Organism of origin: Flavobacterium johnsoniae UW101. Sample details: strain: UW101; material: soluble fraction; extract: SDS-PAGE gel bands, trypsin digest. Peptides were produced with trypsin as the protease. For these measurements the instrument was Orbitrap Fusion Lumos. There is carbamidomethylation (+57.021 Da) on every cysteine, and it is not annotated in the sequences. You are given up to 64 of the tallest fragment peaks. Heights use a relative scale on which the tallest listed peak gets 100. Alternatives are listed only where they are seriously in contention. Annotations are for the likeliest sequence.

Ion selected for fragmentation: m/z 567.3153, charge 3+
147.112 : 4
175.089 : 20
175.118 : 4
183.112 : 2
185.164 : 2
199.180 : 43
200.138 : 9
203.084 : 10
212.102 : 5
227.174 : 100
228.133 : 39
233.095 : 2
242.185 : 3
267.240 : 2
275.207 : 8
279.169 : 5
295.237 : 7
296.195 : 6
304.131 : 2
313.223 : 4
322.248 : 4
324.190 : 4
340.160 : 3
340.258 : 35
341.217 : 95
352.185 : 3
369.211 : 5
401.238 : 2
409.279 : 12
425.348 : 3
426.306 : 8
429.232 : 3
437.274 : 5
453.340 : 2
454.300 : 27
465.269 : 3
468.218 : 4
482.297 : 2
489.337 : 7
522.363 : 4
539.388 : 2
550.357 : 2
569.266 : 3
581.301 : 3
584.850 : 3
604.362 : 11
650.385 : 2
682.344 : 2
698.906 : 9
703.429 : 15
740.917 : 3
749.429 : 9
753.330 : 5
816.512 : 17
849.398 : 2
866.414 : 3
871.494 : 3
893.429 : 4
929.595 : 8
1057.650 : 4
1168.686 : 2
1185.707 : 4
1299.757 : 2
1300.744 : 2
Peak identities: [(147.11, "y1+ +K"), (275.21, "y2+ +K"), (489.34, "y4+ +TI"), (604.36, "y5+ +D"), (703.43, "y6+ +V"), (816.51, "y7+ +L"), (929.60, "y8+ +L"), (1057.65, "y9+ +Q"), (1185.71, "y10+ +Q"), (1299.76, "y11+ +N"), (650.39, "y11++"), (698.91, "y12++ +P"), (749.43, "y13++ +T"), (203.08, "b2+ +AM"), (304.13, "b3+ +T"), (1168.69, "y10-NH3+"), (584.85, "y10-NH3++"), (740.92, "y13-NH3++"), (753.33, "b7-H2O+"), (866.41, "b8-H2O+"), (175.09, "a2+"), (340.16, "int. PNQ"), (429.23, "int. LVDT"), (454.30, "int. QLLV"), (468.22, "int. PNQQ"), (581.30, "int. PNQQL")]
Likeliest peptide: AMTPNQQLLVDTIKK (confidence 99%)
PTMs: none | Chemical formula: C74H130N20O23S | Error: -5.7 ppm | Share of listed intensity explained: 30% | Bond coverage: 12 of 14 | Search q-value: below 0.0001 | Protein: PhoH-like protein (Fjoh_2725, A5FGB6) | Measured neutral mass: 1698.924 Da | Stretches of unproven order: A1-M2, T12-I13